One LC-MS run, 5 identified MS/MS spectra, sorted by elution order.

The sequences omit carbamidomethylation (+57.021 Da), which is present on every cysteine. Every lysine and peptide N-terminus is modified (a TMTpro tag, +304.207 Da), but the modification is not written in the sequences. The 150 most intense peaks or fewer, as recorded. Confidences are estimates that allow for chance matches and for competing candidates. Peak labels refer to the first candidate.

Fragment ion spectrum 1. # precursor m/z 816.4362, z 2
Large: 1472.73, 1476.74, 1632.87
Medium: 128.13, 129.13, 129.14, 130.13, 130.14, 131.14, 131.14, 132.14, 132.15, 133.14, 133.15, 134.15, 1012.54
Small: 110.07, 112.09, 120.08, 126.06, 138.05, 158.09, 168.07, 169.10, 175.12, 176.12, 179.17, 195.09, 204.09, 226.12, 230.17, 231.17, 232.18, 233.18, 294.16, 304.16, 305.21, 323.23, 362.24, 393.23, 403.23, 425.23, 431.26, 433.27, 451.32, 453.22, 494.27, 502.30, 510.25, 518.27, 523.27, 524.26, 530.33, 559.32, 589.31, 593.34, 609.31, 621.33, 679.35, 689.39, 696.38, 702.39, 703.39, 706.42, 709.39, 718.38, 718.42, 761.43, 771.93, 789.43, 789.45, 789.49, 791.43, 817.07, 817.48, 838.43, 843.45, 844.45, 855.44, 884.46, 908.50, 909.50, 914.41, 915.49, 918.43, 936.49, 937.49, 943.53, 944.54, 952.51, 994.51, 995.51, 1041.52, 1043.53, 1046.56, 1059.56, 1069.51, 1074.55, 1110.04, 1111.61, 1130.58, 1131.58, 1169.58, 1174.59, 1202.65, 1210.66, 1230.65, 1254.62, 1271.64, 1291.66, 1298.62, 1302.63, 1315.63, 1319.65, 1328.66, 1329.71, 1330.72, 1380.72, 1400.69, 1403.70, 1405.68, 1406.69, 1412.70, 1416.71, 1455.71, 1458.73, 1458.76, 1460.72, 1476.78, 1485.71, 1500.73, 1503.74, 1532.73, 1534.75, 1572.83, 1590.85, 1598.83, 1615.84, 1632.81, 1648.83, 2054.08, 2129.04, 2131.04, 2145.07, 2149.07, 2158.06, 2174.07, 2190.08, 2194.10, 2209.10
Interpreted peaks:
- tag reporter, 132.15
- tag reporter, 129.14
- tag reporter, 130.14
- tag reporter, 129.13
- tag reporter, 128.13
- tag reporter, 131.14
- tag reporter, 133.14
- tag reporter, 130.13
- tag reporter, 133.15
- tag reporter, 134.15
- tag reporter, 131.14
- tag reporter, 132.14
- b3, 621.33
- y1, 175.12
- a3, 593.34
- y5, 559.32
- y6, 696.38
- H immonium, 110.07
- b1, 362.24
- tag ion, 305.21
- a2, 494.27
- b6, 936.49
- y6-NH3, 679.35
- y3, 403.23
- y1 iso1, 176.12
- b5, 789.43
- y7, 843.45
- y9-NH3, 994.51
- a5, 761.43
- y2, 304.16
- y4, 502.30
- y1-NH3, 158.09
- a6, 908.50
- F immonium, 120.08
- b8, 1130.58
- R-NH3 immonium, 112.09
- b4, 718.38
Potential peptides:
#1 GCVPAFHGVVER | very likely
Cleavages seen: 10 of 11; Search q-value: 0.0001; Species: Rattus norvegicus; Precursor neutral mass: 1630.858 Da; Order taken from the database: C2-V3

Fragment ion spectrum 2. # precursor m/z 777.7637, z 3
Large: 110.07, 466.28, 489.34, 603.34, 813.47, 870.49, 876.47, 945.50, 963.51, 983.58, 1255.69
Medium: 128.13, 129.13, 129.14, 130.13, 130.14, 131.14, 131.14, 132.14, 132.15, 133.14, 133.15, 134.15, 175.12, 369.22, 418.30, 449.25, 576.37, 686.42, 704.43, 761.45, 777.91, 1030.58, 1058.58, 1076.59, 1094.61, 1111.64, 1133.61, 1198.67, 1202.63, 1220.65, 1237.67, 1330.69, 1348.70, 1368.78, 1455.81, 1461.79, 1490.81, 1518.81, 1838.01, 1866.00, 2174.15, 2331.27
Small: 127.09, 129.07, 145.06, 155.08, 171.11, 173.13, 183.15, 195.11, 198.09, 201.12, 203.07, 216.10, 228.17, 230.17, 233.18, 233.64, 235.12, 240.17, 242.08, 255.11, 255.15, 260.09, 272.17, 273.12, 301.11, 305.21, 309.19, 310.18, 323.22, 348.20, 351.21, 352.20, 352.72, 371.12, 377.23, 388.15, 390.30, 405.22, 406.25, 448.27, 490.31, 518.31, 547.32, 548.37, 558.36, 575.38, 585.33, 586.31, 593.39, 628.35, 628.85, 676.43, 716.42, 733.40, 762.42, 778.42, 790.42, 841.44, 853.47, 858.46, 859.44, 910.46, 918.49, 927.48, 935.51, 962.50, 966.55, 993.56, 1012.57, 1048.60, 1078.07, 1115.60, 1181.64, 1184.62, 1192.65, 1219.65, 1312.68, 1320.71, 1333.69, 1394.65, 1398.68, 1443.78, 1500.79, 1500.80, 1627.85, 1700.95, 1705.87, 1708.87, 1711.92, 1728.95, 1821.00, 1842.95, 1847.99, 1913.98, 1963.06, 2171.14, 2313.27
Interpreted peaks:
- y4, 466.28
- y8, 870.49
- b7, 963.51
- y12, 1255.69
- y9, 983.58
- b6, 876.47
- b7-H2O, 945.50
- y7, 813.47
- y5, 603.34
- H immonium, 110.07
- b2, 489.34
- b8, 1076.59
- b4, 704.43
- b9, 1133.61
- y3, 369.22
- y11, 1198.67
- b1, 418.30
- b3, 576.37
- b8-H2O, 1058.58
- tag reporter, 129.14
- y10, 1111.64
- tag reporter, 128.13
- tag reporter, 129.13
- tag reporter, 131.14
- tag reporter, 132.14
- tag reporter, 134.15
- tag reporter, 130.14
- b12, 1461.79
- a13, 1490.81
- precursor, 2331.27
- b5, 761.45
- tag reporter, 130.13
- tag reporter, 131.14
- tag reporter, 132.15
- tag reporter, 133.14
- tag reporter, 133.15
- b11, 1348.70
- b10, 1220.65
- y4-NH3, 449.25
- b13, 1518.81
- b16, 1866.00
- b11-H2O, 1330.69
- b4-H2O, 686.42
- y10-NH3, 1094.61
- b10-H2O, 1202.63
- y14, 1455.81
- a16, 1838.01
- y1, 175.12
- y13, 1368.78
- b3-H2O, 558.36
- y2, 272.17
- a8, 1048.60
- b15, 1728.95
- internal-SQ, 216.10
- y3-NH3, 352.20
- b6-H2O, 858.46
- y12²⁺, 628.35
- a7, 935.51
- b9-H2O, 1115.60
- y16, 1627.85
- tag ion, 305.21
- internal-SQG, 273.12
- internal-GPIH, 405.22
- y6, 716.42
- y8-NH3, 853.47
- internal-SI-CO, 173.13
- y4²⁺, 233.64
- a1, 390.30
- internal-SQGD, 388.15
- internal-PIH, 348.20
- a11, 1320.71
- y3-H2O, 351.21
- internal-SQG-H2O, 255.11
- internal-GDS-H2O, 242.08
- b12-H2O, 1443.78
- a10, 1192.65
- y19, 1913.98
- b17, 1963.06
- internal-GDS, 260.09
- internal-SQ-H2O, 198.09
- a15, 1700.95
- b13-H2O, 1500.80
- internal-GP, 155.08
- b16-H2O, 1847.99
- internal-QGD, 301.11
- y12²⁺ iso1, 628.85
- y11-NH3, 1181.64
- y4-H2O, 448.27
- internal-SI, 201.12
- b15-NH3, 1711.92
- y2-NH3, 255.15
- a4, 676.43
- internal-GS, 145.06
- y9-NH3, 966.55
- internal-PP, 195.11
- b6-NH3, 859.44
- a3, 548.37
- y5-NH3, 586.31
- internal-DS, 203.07
- internal-GP-CO, 127.09
- internal-HP, 235.12
- y18, 1842.95
- internal-IG, 171.11
Potential peptides:
#1 LASQGDSIGSQLGPIHPPPR | near certain
Cleavages seen: 19 of 19; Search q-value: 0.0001; Species: Rattus norvegicus; Precursor neutral mass: 2330.269 Da; Order taken from the database: none

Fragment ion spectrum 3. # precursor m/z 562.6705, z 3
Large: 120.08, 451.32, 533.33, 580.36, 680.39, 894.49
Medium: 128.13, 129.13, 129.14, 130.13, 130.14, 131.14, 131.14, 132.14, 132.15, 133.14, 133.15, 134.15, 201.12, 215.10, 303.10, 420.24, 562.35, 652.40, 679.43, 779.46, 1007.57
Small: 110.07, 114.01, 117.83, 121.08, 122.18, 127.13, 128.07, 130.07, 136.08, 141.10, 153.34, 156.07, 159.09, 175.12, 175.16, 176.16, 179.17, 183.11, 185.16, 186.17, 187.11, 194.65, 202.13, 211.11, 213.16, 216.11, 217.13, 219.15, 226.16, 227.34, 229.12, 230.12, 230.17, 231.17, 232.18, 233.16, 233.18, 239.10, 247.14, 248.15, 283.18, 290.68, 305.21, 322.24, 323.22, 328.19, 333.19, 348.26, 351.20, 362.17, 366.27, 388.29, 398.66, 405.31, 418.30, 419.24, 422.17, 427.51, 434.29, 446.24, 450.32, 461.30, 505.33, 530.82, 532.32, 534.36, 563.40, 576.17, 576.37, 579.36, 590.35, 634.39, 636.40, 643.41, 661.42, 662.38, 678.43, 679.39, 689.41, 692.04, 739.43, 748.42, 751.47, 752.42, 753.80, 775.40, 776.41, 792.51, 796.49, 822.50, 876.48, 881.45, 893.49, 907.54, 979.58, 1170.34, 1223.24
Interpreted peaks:
- b5, 894.49
- b3, 680.39
- y2, 580.36
- b2, 533.33
- y1, 451.32
- F immonium, 120.08
- y3, 679.43
- y2-H2O, 562.35
- b4, 779.46
- tag reporter, 131.14
- tag reporter, 134.15
- b1, 420.24
- tag reporter, 132.15
- tag reporter, 132.14
- tag reporter, 130.13
- tag reporter, 133.14
- tag reporter, 129.14
- tag reporter, 129.13
- tag reporter, 130.14
- tag reporter, 128.13
- b6, 1007.57
- tag reporter, 133.15
- tag reporter, 131.14
- internal-VD, 215.10
- a3, 652.40
- internal-DL-CO, 201.12
- internal-DL, 229.12
- tag ion, 305.21
- y5, 907.54
- y4, 792.51
- internal-LV-CO, 185.16
- internal-FVD, 362.17
- a6, 979.58
- F immonium iso1, 121.08
- a2, 505.33
- a4, 751.47
- b3-H2O, 662.38
- internal-FV-CO, 219.15
- internal-VDL, 328.19
- internal-VD iso1, 216.11
- internal-LV, 213.16
- b5-H2O, 876.48
- y1²⁺, 226.16
- internal-DL-CO iso1, 202.13
- internal-FV, 247.14
- internal-DL iso1, 230.12
- y3-H2O, 661.42
- internal-VD-CO, 187.11
- y1-NH3, 434.29
- internal-LV-CO iso1, 186.17
- y2²⁺, 290.68
- tag reporter, 127.13
- internal-FV iso1, 248.15
Potential peptides:
#1 DLFVDLVEK | near certain
Cleavages seen: 8 of 8; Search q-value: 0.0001; Species: Rattus norvegicus; Precursor neutral mass: 1684.990 Da; Order taken from the database: none

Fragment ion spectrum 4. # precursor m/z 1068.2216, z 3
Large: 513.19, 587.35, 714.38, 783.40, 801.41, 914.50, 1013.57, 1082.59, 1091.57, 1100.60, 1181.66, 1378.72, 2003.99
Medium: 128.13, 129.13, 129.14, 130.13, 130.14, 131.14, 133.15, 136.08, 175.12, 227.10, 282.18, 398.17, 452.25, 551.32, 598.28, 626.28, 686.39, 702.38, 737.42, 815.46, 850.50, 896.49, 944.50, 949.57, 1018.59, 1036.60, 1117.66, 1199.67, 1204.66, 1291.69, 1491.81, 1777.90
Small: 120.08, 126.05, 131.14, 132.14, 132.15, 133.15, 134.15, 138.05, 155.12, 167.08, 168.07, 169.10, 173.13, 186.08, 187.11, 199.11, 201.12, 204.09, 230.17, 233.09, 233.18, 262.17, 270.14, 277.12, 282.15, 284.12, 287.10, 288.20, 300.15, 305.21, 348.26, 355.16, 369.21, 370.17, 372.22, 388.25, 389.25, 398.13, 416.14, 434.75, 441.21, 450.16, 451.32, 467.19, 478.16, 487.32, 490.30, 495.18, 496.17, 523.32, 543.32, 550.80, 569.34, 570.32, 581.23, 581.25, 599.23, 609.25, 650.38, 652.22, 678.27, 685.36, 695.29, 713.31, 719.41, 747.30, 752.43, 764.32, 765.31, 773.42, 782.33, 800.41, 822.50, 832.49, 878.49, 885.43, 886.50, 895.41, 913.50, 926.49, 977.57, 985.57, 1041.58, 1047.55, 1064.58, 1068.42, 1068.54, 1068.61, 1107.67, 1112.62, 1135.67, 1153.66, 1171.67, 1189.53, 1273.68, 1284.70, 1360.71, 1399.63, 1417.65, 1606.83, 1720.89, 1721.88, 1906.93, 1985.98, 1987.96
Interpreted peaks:
- y5, 587.35
- b4, 801.41
- b8-H2O, 1181.66
- b7-H2O, 1082.59
- y9, 1091.57
- b5, 914.50
- y12, 1378.72
- y18, 2003.99
- b4-H2O, 783.40
- b6, 1013.57
- internal-PEGND, 513.19
- b3, 714.38
- b7, 1100.60
- b5-H2O, 896.49
- b2, 551.32
- y6, 702.38
- y11, 1291.69
- y8, 944.50
- b8, 1199.67
- b6-CH4SO, 949.57
- y13, 1491.81
- y7, 815.46
- y10, 1204.66
- b7-CH4SO, 1036.60
- b1, 452.25
- b5-CH4SO, 850.50
- y1, 175.12
- Y immonium, 136.08
- internal-PE, 227.10
- tag reporter, 128.13
- tag reporter, 130.13
- tag reporter, 130.14
- a3, 686.39
- b4-CH4SO, 737.42
- internal-PEGN, 398.17
- tag reporter, 133.15
- y16, 1777.90
- tag reporter, 131.14
- internal-PEGNDI, 626.28
- tag reporter, 129.13
- tag reporter, 129.14
- tag reporter, 132.14
- tag reporter, 131.14
- tag reporter, 132.15
- y18-H2O, 1985.98
- y14, 1606.83
- a5, 886.50
- tag reporter, 133.15
- tag reporter, 134.15
- internal-PT, 199.11
- y5-NH3, 570.32
- internal-PEG, 284.12
- b3-CH4SO, 650.38
- internal-SL, 201.12
- a8, 1171.67
- y2, 288.20
- internal-SL-CO, 173.13
- y3, 389.25
- F immonium, 120.08
- y5-H2O, 569.34
- b8-CH4SO, 1135.67
- internal-GND, 287.10
- y12-H2O, 1360.71
- b2-CH4SO, 487.32
- a4, 773.42
- internal-VS-H2O, 169.10
- a6, 985.57
- a2, 523.32
- tag ion, 305.21
- internal-EGND, 416.14
- y17, 1906.93
- internal-VS, 187.11
- internal-PTT-H2O, 282.15
- internal-PTT, 300.15
- internal-FE, 277.12
- y4, 490.30
- y15, 1720.89
- y6-NH3, 685.36
- y8-H2O, 926.49
- y3-NH3, 372.22
- y11-H2O, 1273.68
Potential peptides:
#1 M[+15.9949]VYSLVSVPEGNDISSIFELDPTTLR | near certain
Cleavages seen: 25 of 25; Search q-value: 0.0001; Species: Rattus norvegicus; Precursor neutral mass: 3201.643 Da; Order taken from the database: none

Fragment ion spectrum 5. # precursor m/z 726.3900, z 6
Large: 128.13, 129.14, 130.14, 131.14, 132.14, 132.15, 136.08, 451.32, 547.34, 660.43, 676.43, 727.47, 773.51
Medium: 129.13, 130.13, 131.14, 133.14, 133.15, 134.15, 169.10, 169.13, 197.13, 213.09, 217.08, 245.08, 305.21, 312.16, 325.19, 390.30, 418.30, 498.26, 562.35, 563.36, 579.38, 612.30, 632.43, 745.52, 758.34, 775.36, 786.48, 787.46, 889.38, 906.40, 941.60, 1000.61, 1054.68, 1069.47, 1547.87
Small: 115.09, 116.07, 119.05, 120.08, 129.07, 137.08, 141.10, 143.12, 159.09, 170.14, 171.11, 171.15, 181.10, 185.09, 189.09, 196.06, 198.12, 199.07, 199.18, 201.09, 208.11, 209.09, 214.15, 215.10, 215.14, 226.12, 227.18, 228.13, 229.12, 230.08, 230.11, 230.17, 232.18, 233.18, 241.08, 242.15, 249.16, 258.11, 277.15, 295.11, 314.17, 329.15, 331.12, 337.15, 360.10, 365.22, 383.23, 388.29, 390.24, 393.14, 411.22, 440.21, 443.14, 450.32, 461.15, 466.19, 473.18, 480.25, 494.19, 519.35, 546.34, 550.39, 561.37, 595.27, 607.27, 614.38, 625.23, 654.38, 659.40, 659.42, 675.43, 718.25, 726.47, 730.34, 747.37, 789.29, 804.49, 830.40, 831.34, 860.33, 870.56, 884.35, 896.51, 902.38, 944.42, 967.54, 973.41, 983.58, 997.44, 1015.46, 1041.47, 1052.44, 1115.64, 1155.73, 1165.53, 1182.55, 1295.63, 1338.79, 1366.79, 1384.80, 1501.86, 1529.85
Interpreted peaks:
- y3, 676.43
- b3, 660.43
- b4, 773.51
- b2, 547.34
- y1, 451.32
- Y immonium, 136.08
- tag reporter, 131.14
- tag reporter, 128.13
- tag reporter, 132.15
- tag reporter, 132.14
- tag reporter, 129.14
- tag reporter, 130.14
- tag reporter, 133.14
- b6, 941.60
- tag reporter, 129.13
- tag reporter, 131.14
- tag reporter, 133.15
- tag reporter, 130.13
- tag reporter, 134.15
- b11, 1547.87
- internal-PV-CO, 169.13
- y2, 579.38
- b1, 418.30
- internal-PVQ, 325.19
- y4-H2O, 786.48
- y4-NH3, 787.46
- internal-PV, 197.13
- internal-PA, 169.10
- a3, 632.43
- y2-NH3, 562.35
- internal-PALTDN, 612.30
- tag ion, 305.21
- internal-VDP, 312.16
- internal-PALTD, 498.26
- b7, 1054.68
- a4, 745.52
- y6, 1000.61
- a1, 390.30
- internal-TD, 217.08
- y2-NH3 iso1, 563.36
- internal-DP, 213.09
- internal-DE, 245.08
- internal-PALT, 383.23
- internal-LL-CO, 199.18
- internal-PA-CO, 141.10
- b5, 870.56
- internal-AV-CO, 143.12
- internal-IDED, 473.18
- internal-DPVQ, 440.21
- internal-QP, 226.12
- a2, 519.35
- b11-H2O, 1529.85
- y2-H2O, 561.37
- internal-QE, 258.11
- internal-DED, 360.10
- internal-TQ, 230.11
- internal-DNY, 393.14
- internal-TDNY, 494.19
- internal-YL, 277.15
- Y immonium iso1, 137.08
- internal-DP-CO, 185.09
- b8, 1155.73
- y4, 804.49
- b10, 1384.80
- b10-H2O, 1366.79
- internal-TDN, 331.12
- internal-LL, 227.18
- internal-DEDT, 461.15
- y6-NH3, 983.58
- y3-NH3, 659.40
- internal-ID, 229.12
- internal-YM, 295.11
- internal-AV, 171.11
- internal-QEA, 329.15
- internal-VVD, 314.17
- internal-YL-CO, 249.16
- internal-VVDP, 411.22
- internal-AAV, 242.15
- internal-TD-H2O, 199.07
- internal-YLI, 390.24
- internal-DN, 230.08
- internal-QP-CO, 198.12
- internal-VQ, 228.13
- internal-PV-CO iso1, 170.14
- internal-LT, 215.14
- internal-EA, 201.09
- y7, 1115.64
- internal-VD, 215.10
- internal-TD-CO, 189.09
Potential peptides:
#1 IELLPALTDNYMYLIIDEDTQEAAVVDPVQPQK | very likely
Cleavages seen: 16 of 32; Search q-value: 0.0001; Species: Rattus norvegicus; Precursor neutral mass: 4352.296 Da; Order taken from the database: D9-N10, M12-V26, P28-V29

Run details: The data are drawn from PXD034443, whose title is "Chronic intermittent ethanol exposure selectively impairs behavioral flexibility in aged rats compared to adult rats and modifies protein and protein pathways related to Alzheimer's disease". This one is from Rattus norvegicus. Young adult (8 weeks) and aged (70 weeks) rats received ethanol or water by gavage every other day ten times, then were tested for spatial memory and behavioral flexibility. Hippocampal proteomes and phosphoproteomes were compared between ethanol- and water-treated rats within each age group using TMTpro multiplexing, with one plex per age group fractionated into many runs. The sample: material: hippocampus; time: aged (70 weeks old at start); tmt mix: ethanol gavage and water gavage rats; fraction: 3. The proteins had been digested by trypsin. Measurements were performed with Q Exactive HF as the instrument.